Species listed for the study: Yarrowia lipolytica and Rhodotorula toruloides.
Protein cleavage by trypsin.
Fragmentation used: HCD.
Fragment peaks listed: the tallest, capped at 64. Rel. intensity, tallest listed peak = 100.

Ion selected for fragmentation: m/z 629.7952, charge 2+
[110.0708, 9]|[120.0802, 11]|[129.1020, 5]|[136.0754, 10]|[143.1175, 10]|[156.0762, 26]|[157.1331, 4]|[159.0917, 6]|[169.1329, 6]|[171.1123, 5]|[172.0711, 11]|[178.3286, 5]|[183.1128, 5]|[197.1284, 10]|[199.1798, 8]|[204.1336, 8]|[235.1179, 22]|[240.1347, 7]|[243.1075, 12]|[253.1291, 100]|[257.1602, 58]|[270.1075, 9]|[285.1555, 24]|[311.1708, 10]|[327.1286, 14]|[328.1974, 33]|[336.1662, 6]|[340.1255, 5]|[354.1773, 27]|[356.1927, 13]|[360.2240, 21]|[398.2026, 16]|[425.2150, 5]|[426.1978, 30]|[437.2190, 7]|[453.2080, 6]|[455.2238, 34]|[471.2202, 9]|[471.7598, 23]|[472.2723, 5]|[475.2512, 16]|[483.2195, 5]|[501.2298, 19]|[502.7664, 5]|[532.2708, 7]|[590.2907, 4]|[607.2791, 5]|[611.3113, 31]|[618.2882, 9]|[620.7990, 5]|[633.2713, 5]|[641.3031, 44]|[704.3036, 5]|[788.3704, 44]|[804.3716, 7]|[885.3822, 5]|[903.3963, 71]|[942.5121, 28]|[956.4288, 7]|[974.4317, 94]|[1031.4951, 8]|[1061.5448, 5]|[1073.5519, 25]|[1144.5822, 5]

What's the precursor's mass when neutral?
From (m/z − 1.00728) × 2 we get 1257.576 Da.

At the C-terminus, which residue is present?
Histidine, symbol H.

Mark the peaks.
156.08: y1, 253.13: y2, 354.18: y3, 455.22: y4, 641.30: y5, 788.37: y6, 903.40: y7, 974.43: y8, 172.07: b3, 285.16: b4, 356.19: b5, 471.22: b6, 618.29: b7, 804.37: b8, 235.12: y2-H2O, 336.17: y3-H2O, 437.22: y4-H2O, 885.38: y7-H2O, 956.43: y8-H2O, 453.21: b6-H2O, 257.16: a4, 328.20: a5, 590.29: a7, 143.12: GL-CO internal, 171.11: GL internal, 110.07: imm. H, 120.08: imm. F, 159.09: imm. W

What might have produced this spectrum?
#1 GGGLADFWTTPH [confident]